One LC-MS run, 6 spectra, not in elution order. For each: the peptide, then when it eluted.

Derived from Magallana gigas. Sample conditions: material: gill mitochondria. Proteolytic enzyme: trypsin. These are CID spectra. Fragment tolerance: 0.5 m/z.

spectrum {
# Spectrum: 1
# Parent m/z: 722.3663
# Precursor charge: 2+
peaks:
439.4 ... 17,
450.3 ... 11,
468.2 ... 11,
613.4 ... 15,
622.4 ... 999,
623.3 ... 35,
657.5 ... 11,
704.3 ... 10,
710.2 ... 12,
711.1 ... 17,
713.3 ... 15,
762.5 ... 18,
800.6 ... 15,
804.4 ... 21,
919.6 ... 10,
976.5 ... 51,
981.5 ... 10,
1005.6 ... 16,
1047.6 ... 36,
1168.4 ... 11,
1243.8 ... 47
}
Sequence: TVPVAGDFFAYTR
Est. probability: 99%
Interpreted peaks: y11(2+) or b7-H2O at 622.4, y6 at 804.4, y8 at 976.5, b10 at 1005.6, y9 at 1047.6, y11 at 1243.8
Eluted at 65.4 min

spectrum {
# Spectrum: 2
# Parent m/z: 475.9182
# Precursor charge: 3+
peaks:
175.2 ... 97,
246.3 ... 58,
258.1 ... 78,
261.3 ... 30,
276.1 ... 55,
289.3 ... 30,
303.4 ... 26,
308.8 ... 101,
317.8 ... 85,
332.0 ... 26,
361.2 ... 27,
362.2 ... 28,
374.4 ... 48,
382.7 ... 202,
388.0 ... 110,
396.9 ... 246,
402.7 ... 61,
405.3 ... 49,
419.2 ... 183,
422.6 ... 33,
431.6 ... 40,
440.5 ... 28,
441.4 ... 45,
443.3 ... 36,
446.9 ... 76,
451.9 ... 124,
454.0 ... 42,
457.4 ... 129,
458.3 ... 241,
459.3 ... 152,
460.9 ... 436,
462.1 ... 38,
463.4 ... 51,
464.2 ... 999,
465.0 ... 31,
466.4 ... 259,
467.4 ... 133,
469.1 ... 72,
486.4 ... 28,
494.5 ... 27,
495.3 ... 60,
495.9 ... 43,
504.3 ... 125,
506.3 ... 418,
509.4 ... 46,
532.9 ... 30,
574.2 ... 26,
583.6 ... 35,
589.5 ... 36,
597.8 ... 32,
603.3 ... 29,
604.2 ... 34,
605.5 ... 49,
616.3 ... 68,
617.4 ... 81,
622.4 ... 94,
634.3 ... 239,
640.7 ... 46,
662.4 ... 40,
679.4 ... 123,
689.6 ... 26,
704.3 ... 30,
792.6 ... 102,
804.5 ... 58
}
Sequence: QSHGVIGLQSGTNK
Est. probability: 99%
Interpreted peaks: y2 at 261.3, y6(2+) at 317.8, y3 at 362.2, y7(2+) at 374.4, b8-H2O(2+) at 388.0, b8(2+) at 396.9, y8(2+) at 402.7, y4 at 419.2, b9-H2O(2+) at 451.9, b9(2+) at 460.9, b10(2+) at 504.3, y5 at 506.3, b5 at 509.4, b11(2+) at 532.9, y6-NH3 at 617.4, b6 at 622.4, y6 at 634.3, b7 at 679.4, b8 at 792.6, y8 at 804.5
Eluted at 18.9 min

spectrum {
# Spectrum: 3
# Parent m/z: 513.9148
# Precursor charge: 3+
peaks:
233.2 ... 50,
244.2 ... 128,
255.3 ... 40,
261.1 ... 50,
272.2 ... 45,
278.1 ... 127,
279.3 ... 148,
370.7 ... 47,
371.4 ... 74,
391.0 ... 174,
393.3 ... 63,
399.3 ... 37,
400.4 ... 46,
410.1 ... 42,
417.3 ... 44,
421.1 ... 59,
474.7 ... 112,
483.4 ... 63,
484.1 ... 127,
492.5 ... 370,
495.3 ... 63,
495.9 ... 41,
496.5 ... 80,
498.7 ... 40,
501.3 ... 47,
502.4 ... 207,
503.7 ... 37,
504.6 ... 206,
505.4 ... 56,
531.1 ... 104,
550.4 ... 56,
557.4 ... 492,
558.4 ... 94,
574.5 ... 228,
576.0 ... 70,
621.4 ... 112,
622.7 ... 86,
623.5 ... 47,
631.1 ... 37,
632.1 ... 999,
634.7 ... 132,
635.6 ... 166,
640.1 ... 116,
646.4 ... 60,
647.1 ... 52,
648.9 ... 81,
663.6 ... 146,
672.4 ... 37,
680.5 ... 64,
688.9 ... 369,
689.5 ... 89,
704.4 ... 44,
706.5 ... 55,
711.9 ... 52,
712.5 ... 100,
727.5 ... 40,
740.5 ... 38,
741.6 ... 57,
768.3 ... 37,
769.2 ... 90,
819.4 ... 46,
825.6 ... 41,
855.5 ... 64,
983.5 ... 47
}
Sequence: YNDSLKFDPSEPK
Est. probability: 99%
Interpreted peaks: y2 at 244.2, b2-NH3 at 261.1, b2 at 278.1, y5(2+) at 279.3, b3 at 393.3, y8(2+) at 474.7, b8(2+) at 492.5, y9(2+) at 531.1, y5 at 557.4, y5 M+1 at 558.4, y10(2+) at 574.5, y11(2+) at 632.1, b11(2+) at 648.9, y6 at 672.4, y12(2+) at 688.9, y7 at 819.4, b8 at 983.5
Eluted at 38.9 min

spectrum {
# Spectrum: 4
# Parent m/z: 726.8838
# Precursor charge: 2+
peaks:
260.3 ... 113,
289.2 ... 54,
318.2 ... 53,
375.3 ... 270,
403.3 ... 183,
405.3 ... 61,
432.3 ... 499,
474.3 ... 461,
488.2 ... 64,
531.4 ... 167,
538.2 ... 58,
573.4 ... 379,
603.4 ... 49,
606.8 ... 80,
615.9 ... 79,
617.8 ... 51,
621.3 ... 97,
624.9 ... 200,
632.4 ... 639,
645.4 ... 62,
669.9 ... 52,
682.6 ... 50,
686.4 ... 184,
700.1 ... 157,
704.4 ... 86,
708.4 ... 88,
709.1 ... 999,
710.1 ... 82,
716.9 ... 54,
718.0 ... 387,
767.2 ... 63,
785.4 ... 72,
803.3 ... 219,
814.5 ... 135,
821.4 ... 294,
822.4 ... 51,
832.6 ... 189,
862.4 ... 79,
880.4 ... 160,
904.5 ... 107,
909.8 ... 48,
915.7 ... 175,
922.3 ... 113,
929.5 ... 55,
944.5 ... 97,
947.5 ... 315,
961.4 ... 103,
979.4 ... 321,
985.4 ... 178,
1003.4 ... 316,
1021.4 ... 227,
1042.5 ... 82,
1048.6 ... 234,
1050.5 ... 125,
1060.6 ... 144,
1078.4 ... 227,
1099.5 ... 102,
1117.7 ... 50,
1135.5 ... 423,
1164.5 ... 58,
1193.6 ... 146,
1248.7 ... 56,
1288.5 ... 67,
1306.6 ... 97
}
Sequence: GFLSTDTVTVGDIK
Est. probability: 99%
Interpreted peaks: y2 at 260.3, b3 at 318.2, y3 at 375.3, b4 at 405.3, y4 at 432.3, y9(2+) at 474.3, b5-H2O at 488.2, y5 at 531.4, b6-H2O at 603.4, y12-H2O(2+) at 615.9, b6 at 621.3, y12(2+) at 624.9, y6 at 632.4, parent-H2O(2+) at 718.0, y8-H2O at 814.5, b8 at 821.4, b8 M+1 at 822.4, y8 at 832.6, b9-H2O at 904.5, b9 at 922.3, y9-H2O at 929.5, y9 at 947.5, b10 at 1021.4, y10 at 1048.6, b11-H2O at 1060.6, y11-H2O at 1117.7, y11 at 1135.5, b12 at 1193.6, y12 at 1248.7, b13-H2O at 1288.5, b13 at 1306.6
Eluted at 58.9 min

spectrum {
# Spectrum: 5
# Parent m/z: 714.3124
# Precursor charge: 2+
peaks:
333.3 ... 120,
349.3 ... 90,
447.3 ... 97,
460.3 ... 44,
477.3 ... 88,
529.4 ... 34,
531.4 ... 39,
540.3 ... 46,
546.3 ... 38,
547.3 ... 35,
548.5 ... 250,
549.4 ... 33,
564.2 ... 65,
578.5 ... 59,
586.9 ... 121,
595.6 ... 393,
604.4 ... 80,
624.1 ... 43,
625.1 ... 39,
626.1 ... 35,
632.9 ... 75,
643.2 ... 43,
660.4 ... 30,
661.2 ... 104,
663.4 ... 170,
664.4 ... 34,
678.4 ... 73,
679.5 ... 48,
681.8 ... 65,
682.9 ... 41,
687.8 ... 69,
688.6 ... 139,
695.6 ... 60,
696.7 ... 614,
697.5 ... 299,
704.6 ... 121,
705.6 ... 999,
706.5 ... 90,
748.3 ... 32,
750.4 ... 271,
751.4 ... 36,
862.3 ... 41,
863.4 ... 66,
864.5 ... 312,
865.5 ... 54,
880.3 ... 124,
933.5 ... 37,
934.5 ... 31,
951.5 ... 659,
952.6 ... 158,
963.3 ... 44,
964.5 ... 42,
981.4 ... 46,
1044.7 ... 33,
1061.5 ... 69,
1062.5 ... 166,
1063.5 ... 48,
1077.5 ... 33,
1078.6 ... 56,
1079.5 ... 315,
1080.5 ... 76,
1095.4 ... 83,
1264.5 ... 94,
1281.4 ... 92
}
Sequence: YGQQSNSDTNWK
Est. probability: 99%
Interpreted peaks: y2 at 333.3, b3 at 349.3, y3 at 447.3, b4-NH3 at 460.3, b4 at 477.3, y9(2+) at 540.3, b5-H2O at 546.3, y4 at 548.5, y4 M+1 at 549.4, b5 at 564.2, y10-H2O(2+) at 595.6, y10(2+) at 604.4, y11(2+) at 632.9, b6-H2O at 660.4, b6-NH3 at 661.2, y5 at 663.4, y5 M+1 at 664.4, b6 at 678.4, parent-H2O(2+) at 705.6, b7-NH3 at 748.3, y6 at 750.4, y6 M+1 at 751.4, b8-H2O at 862.3, b8-NH3 at 863.4, y7 at 864.5, y7 M+1 at 865.5, b8 at 880.3, y8-H2O at 933.5, y8 at 951.5, y8 M+1 at 952.6, b9 at 981.4, y9-H2O at 1061.5, y9-NH3 at 1062.5, y9-NH3 M+1 at 1063.5, b10-H2O at 1077.5, b10-NH3 at 1078.6, y9 at 1079.5, y9 M+1 at 1080.5, b10 at 1095.4, y11 or b11-NH3 at 1264.5, b11 at 1281.4
Eluted at 21.9 min

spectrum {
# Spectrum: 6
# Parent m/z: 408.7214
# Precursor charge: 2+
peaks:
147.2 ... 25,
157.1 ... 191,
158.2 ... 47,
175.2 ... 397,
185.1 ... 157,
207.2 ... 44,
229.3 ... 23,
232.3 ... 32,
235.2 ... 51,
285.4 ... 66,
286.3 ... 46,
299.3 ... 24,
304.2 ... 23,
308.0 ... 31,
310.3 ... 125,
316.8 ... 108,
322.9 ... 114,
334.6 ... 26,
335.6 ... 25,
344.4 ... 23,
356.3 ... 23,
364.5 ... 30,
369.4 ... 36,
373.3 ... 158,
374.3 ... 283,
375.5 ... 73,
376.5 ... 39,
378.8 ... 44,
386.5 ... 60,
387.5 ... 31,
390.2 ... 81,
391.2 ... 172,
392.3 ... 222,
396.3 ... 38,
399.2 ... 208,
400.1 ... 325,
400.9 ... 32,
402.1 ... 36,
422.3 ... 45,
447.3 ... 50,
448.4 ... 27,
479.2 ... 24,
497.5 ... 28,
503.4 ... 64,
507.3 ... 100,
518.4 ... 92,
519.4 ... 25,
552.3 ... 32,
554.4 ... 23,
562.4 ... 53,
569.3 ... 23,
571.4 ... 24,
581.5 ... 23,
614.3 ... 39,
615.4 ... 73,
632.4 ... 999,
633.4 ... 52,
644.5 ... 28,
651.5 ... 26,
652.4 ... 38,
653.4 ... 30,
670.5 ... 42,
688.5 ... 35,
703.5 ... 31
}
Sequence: AINAHYK
Est. probability: 99%
Interpreted peaks: y1 at 147.2, a2 at 157.1, b2 at 185.1, b3 at 299.3, y2 at 310.3, y5(2+) at 316.8, y6(2+) at 373.3, parent-H2O(2+) at 400.1, y3 at 447.3, b5 at 507.3, y4 at 518.4, y4 M+1 at 519.4, y5 at 632.4, y5 M+1 at 633.4, b6-H2O at 652.4
Eluted at 6.9 min